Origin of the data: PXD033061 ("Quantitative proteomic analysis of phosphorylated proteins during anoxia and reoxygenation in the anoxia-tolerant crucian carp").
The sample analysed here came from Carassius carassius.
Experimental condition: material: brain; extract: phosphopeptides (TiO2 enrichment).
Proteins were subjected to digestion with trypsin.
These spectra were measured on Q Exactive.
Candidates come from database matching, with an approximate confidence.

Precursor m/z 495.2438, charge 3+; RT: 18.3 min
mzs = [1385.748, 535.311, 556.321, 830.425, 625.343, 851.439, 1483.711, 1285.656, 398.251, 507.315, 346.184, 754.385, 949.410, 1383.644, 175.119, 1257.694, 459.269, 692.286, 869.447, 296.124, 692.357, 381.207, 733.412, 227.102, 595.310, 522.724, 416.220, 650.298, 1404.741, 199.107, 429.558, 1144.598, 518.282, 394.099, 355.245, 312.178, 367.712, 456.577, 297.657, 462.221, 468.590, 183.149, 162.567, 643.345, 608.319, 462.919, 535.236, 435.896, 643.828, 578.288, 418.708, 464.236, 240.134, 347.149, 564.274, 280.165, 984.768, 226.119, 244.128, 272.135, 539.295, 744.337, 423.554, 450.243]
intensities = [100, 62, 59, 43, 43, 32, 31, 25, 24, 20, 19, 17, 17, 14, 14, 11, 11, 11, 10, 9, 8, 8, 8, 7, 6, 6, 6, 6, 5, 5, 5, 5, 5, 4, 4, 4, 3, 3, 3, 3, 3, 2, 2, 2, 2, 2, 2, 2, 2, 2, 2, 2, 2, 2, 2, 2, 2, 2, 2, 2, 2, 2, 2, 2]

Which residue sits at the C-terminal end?
That is arginine (R).

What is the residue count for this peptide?
The peptide is 13 residues long.

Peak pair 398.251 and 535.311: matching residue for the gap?
The residue matching the gap of 137.060 is histidine (H), residue mass 137.059.

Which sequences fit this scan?
GALRHPES[+79.9663]PLGNR - near certain

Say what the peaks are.
175.119 -> y1, 199.107 -> PE-CO internal, 227.102 -> PE internal, 272.135 -> y2-NH3, 346.184 -> y3, 381.207 -> b7^2, 394.099 -> PES[+79.9663] internal, 398.251 -> b4, 459.269 -> y4, 507.315 -> a5, 518.282 -> b5-NH3, 535.311 -> b5, 539.295 -> y5-NH3, 556.321 -> y5, 625.343 -> y6-H3PO4, 754.385 -> y7-H3PO4, 830.425 -> b8-H3PO4, 851.439 -> y8-H3PO4, 949.410 -> y8, 1144.598 -> y10-H3PO4, 1257.694 -> y11-H3PO4, 1483.711 -> parent

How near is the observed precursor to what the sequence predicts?
Theoretical m/z = 495.2437, thus error = +0.2 ppm.

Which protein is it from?
TBC1 domain family member 15 (LOC113047029, A0A6P6JYA6, Carassius auratus), residues 228 to 240.

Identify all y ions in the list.
y1, y3, y4, y5 and y8.